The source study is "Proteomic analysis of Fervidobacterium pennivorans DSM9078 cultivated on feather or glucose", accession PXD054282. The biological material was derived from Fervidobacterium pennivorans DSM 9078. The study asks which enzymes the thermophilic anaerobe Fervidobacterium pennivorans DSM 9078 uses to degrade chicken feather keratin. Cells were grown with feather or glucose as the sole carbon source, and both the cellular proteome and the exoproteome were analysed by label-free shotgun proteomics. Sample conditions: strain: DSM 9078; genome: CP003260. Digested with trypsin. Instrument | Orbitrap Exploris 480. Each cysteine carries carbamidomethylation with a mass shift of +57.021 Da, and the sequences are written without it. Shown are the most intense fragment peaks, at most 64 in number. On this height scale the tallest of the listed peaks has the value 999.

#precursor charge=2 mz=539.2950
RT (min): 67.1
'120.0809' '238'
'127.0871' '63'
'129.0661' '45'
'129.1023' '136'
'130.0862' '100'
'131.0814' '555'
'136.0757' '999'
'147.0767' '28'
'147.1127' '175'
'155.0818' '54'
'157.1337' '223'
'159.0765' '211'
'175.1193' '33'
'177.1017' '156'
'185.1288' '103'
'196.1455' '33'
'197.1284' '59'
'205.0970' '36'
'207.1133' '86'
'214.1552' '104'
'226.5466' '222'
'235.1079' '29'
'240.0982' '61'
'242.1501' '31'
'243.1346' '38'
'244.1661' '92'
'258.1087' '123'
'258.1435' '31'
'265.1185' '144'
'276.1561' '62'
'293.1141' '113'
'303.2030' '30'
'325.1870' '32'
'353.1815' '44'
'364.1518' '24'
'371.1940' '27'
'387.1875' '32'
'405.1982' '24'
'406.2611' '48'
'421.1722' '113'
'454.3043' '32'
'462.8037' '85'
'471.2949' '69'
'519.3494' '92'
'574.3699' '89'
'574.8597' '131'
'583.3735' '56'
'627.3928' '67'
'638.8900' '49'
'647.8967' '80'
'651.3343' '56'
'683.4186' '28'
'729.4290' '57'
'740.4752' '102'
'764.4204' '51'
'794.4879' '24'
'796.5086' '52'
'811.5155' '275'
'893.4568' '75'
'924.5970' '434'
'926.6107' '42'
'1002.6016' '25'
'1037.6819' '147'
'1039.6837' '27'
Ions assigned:
m/z 147.1127: y(1) +K
m/z 276.1561: y(2) +E
m/z 405.1982: y(3) +E
m/z 651.3343: y(5) +FV
m/z 764.4204: y(6) +L
m/z 893.4568: y(7) +E
m/z 185.1288: b(2) +AL
m/z 129.1023: y(1)-H2O
m/z 130.0862: y(1)-NH3
m/z 258.1435: y(2)-H2O
m/z 387.1875: y(3)-H2O
m/z 157.1337: a(2)
m/z 120.0809: F immonium
Interpretation: ALELFVEEK
Probability: 99%
Modifications: none
Molecular formula: C50H80N10O16
Calculated mass: 1076.5754 Da
Intensity explained: 19%
Bond coverage: 6 of 8
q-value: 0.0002
Protein: Diguanylate cyclase (GGDEF) domain-containing protein (Ferpe_0785, H9UBK9)
Residues: 548-556
Protein's organism: Fervidobacterium pennivorans
Measured neutral mass: 1076.575 Da
Residues the ladder does not order: A1-L2, F5-V6
Another precursor seems to contribute: SAYEQILALRPAGVK (3+), giving b(2) 159.0765, y(3) 303.2030, y(5) 471.2949, y(6) 627.3928, y(7) 740.4752, y(8) 811.5155, y(9) 924.5970, y(10) 1037.6819